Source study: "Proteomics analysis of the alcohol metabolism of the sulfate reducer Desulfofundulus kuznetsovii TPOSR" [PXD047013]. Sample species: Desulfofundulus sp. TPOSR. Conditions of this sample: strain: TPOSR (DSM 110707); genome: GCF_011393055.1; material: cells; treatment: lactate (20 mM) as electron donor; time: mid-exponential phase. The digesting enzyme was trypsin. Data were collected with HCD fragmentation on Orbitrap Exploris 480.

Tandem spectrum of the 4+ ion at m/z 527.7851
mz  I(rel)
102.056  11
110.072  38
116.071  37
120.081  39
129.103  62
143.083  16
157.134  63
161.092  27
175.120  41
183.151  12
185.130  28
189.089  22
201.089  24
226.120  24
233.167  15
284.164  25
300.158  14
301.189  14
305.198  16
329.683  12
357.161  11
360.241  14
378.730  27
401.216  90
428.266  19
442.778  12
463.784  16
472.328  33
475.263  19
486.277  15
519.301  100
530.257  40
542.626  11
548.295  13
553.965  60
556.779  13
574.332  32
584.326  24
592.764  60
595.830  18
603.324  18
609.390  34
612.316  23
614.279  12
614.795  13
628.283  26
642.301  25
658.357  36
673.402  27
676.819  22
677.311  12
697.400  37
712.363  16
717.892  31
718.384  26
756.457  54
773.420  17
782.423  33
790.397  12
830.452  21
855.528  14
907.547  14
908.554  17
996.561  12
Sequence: STIFPQMIGHTLAVHDGRK
Probability correct: 0.50
Next best: STIFPQMIGHTIAVHDGRK [0.50]
Mass alone cannot separate the I and L versions.
Fragment assignments (top candidate):
110.072,imm. H
120.081,imm. F
129.103,y1-H2O
161.092,a2
189.089,b2
284.164,b3-H2O
357.161,int. PQM
360.241,y3
475.263,y4
486.277,int. IFPQ
553.965,y15(3+)
556.779,b10(2+)
595.830,y11(2+)
612.316,y5
717.892,y13(2+)
782.423,y7
830.452,y15(2+)
996.561,y9